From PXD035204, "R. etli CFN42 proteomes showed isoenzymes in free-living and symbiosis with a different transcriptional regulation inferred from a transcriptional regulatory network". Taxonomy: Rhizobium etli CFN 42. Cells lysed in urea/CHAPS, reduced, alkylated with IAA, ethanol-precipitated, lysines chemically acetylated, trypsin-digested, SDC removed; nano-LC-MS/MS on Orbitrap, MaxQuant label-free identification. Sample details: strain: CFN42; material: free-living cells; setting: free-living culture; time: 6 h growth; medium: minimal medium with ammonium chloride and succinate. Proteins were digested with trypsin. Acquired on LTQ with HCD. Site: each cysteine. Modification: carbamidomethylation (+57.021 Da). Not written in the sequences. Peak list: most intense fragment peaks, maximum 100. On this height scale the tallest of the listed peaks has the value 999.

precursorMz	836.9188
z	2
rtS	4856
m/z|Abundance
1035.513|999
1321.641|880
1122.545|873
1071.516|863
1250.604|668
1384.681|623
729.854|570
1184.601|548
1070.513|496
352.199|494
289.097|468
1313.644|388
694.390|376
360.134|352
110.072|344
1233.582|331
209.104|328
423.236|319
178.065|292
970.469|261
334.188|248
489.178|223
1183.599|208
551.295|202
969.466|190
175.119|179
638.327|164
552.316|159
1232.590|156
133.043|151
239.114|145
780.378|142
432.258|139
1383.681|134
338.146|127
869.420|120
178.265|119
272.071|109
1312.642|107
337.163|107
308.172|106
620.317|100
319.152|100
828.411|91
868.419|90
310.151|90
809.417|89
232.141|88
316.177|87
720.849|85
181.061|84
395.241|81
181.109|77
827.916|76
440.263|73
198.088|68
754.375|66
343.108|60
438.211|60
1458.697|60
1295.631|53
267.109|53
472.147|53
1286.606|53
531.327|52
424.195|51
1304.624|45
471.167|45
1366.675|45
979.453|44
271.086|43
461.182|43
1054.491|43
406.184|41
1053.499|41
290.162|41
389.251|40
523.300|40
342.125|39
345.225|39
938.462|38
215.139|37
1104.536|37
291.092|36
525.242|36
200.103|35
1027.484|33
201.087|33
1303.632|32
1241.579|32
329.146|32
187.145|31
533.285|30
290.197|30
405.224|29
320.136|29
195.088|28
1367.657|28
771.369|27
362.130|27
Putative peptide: ITHAQSPEDYVSIGR
Confidence: 99%
PTMs: none | Molecular formula: C72H113N21O25 | Theoretical neutral mass: 1671.8216 Da | Precursor mass error: +0.8 ppm | Matched intensity: 55% | Backbone bonds with an ion: 14 of 14 | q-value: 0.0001
Fragment matches: 175.12 (y1); 232.14 (y2); 345.23 (y3); 432.26 (y4); 531.33 (y5); 694.39 (y6); 809.42 (y7); 938.46 (y8); 1035.51 (y9); 1122.55 (y10); 1250.60 (y11); 1321.64 (y12); 1458.70 (y13); 729.85 (y13++); 780.38 (y14++); 215.14 (b2); 352.20 (b3); 423.24 (b4); 551.30 (b5); 638.33 (b6); 979.45 (b9); 1241.58 (b11); 1104.54 (y10-H2O); 1232.59 (y11-H2O); 1233.58 (y11-NH3); 1303.63 (y12-H2O); 1304.62 (y12-NH3); 720.85 (y13-H2O++); 771.37 (y14-H2O++); 334.19 (b3-H2O); 405.22 (b4-H2O); 533.29 (b5-H2O); 620.32 (b6-H2O); 187.15 (a2); 395.24 (a4); 523.30 (a5); 827.92 (prec-H2O++); 828.41 (prec-NH3++); 181.11 (internal HA-CO); 200.10 (internal AQ); 209.10 (internal HA); 239.11 (internal TH); 310.15 (internal THA); 337.16 (internal HAQ); 424.20 (internal HAQS); 438.21 (internal THAQ); 110.07 (immonium H)
Looks chimeric with: CQAEITTNSDYTIR [z=2] - 289.10 (b2); 360.13 (b3); 389.25 (y3); 489.18 (b4); 552.32 (y4); 754.38 (y6); 868.42 (y7); 969.47 (y8); 1070.51 (y9); 1183.60 (y10); 1312.64 (y11); 1383.68 (y12)